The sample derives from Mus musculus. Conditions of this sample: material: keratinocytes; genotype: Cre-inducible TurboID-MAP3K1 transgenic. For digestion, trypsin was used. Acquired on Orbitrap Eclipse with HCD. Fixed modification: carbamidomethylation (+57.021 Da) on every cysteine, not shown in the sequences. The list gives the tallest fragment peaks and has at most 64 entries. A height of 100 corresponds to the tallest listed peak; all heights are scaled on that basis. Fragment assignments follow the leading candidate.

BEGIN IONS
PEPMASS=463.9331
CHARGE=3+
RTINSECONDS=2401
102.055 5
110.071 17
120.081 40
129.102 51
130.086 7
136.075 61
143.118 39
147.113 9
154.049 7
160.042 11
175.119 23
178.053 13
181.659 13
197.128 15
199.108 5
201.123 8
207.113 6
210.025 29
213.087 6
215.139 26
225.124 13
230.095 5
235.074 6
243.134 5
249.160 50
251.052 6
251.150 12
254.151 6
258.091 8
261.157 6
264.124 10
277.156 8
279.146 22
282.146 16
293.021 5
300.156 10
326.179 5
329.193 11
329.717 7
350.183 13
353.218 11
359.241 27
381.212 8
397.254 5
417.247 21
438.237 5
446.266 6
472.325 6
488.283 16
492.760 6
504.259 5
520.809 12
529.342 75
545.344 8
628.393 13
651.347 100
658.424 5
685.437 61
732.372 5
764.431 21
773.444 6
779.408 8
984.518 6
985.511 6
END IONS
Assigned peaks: y1 147.113, y3 261.157, y5 417.247, y6 545.344, y7 658.424, y7++ 329.717, y8 773.444, y11++ 520.809, b2 279.146, b3 350.183, b5 504.259, b7 732.372, y1-H2O 129.102, y1-NH3 130.086, a2 251.150, imm H 110.071
Top candidate: [Formyl]-LHAPGLDLKGVGGK - 0.35
Neutral mass: 1388.777 Da